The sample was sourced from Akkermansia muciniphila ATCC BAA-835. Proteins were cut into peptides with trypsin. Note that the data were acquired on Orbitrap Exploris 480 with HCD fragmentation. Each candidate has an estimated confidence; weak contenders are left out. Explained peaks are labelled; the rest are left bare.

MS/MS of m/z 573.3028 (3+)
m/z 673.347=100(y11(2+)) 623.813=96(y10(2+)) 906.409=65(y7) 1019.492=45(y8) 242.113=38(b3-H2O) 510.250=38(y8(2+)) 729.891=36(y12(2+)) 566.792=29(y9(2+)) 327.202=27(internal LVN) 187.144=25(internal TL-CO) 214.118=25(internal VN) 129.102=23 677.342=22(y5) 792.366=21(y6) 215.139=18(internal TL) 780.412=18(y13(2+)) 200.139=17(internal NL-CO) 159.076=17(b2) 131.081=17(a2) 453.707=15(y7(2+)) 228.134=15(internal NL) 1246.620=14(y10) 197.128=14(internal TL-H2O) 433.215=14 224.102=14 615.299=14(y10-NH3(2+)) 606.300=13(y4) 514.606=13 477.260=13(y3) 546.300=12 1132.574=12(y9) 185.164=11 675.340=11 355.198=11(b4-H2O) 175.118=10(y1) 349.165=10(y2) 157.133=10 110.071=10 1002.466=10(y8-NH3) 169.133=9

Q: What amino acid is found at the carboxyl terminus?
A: Arginine [R].

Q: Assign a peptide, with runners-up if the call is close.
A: ASTLVNLLNDAEKC(pam)R
Estimated probability: 90%

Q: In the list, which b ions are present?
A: b2.